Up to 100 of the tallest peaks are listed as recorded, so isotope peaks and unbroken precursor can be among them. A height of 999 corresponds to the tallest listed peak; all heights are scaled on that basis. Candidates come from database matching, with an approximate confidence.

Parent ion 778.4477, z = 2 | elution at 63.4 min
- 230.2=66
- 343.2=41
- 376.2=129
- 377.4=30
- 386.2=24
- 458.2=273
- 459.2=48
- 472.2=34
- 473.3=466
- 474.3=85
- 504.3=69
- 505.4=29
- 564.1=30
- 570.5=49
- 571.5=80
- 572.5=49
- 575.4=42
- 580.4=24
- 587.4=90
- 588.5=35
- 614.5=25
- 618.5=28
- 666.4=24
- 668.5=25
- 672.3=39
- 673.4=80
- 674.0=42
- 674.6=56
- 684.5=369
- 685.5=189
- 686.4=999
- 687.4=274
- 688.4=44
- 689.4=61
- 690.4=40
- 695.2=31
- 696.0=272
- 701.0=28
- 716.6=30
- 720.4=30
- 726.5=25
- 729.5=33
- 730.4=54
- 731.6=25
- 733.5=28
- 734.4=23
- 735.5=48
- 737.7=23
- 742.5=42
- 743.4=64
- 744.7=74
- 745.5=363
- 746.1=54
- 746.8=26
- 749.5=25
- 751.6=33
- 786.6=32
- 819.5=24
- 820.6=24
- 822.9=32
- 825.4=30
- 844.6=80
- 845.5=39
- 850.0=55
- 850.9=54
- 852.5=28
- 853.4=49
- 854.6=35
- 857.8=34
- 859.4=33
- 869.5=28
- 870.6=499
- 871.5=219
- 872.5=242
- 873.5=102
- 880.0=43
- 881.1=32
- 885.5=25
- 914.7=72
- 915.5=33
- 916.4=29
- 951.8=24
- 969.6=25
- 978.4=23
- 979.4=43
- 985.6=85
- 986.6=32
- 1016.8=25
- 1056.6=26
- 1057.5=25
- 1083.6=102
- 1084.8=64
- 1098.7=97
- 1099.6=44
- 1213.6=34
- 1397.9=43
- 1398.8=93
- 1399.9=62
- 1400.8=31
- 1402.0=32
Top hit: (+229.16)-LDLDWPNPK(+229.16) (confidence 0.99)
Chemical formula: C67[13C]8H116N14[15N]2O19 | Calculated mass: 1554.8812 Da | Precursor mass error: -0.2 ppm | Protein match: PAP-associated domain-containing protein (PCAL00307_LOCUS19393, A0A7S4A5C0) | Position in protein: 810-818 | Organism: Pelagomonas calceolata | Neutral mass: 1554.881 Da | Residues the ladder does not order: none
Interpreted peaks: b1 (343.2); y1 (376.2); y1 M+1 (377.4); b2 (458.2); b2 M+1 (459.2); y2 (473.3); y2 M+1 (474.3); y3 (587.4); y3 M+1 (588.5); b4-H2O (668.5); y4 (684.5); y4 M+1 (685.5); b4 (686.4); b4 M+1 (687.4); a5 (844.6); y5-H2O (852.5); y5 (870.6); y5 M+1 (871.5); b5 (872.5); b5 M+1 (873.5); b6 (969.6); y6 (985.6); y6 M+1 (986.6); b7 (1083.6); b7 M+1 (1084.8); y7 (1098.7); y7 M+1 (1099.6); y8 (1213.6)

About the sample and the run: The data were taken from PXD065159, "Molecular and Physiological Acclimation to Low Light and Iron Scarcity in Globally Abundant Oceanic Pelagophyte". organism=Pelagomonas calceolata. Cell pellets lysed, proteins reduced, alkylated, trypsin digested, C18 desalted, TMT10plex labelled with pooled reference channels, five sets fractionated by high-pH C18 and analysed on an LTQ Orbitrap Velos. The sample: strain: CCMP1756; material: cells; medium: Aquil synthetic seawater; mixed conditions: iron replete, deplete and resupply at high and low light, day and night, plus pooled reference; fraction: 4. Enzyme used for proteolysis: trypsin. Acquired on LTQ Orbitrap Velos with CID. The fragment scans are low resolution (about ±0.5 m/z).